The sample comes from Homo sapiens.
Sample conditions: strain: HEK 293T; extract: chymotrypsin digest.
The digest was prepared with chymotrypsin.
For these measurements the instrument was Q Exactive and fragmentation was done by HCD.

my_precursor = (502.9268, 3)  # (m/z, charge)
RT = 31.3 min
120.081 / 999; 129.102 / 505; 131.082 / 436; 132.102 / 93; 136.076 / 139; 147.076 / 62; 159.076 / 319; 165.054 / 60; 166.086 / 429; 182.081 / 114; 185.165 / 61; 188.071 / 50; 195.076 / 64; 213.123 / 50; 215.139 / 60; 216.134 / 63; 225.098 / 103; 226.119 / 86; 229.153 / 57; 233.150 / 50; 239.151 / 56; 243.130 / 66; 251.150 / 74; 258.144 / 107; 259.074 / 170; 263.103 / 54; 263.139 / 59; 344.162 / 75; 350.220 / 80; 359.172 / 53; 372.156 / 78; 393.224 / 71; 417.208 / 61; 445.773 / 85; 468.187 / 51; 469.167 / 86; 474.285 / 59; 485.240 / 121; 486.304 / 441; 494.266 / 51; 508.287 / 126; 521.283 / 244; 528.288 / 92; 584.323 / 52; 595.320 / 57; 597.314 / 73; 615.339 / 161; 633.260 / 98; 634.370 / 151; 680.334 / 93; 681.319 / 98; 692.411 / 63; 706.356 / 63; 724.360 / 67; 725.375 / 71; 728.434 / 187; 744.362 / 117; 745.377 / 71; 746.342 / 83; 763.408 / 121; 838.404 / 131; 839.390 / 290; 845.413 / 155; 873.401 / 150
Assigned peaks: y1 +F (166.086) | y3 +RA (393.224) | y4 +Q (521.283) | y5 +I (634.370) | y6 +E (763.408) | b5 (528.288) | b7 +SE (744.362) | b8 +E (873.401) | b2-NH3 (239.151) | b2-NH3 2+ (120.081) | b6-H2O (597.314) | b9-NH3 2+ (485.240) | a8 (845.413)
Potential peptides:
1. VRNASSEEIQRAF, 99%
Calculated monoisotopic mass: 1505.7587 Da
Bond coverage: 6 of 12
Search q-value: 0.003
From protein: Nuclear RNA export factor 1 (NXF1, Q9UBU9)
Position in protein: 536-548
Species: Homo sapiens
Precursor neutral mass: 1505.759 Da
Order taken from the database: V1-S5, S6-E7, R11-A12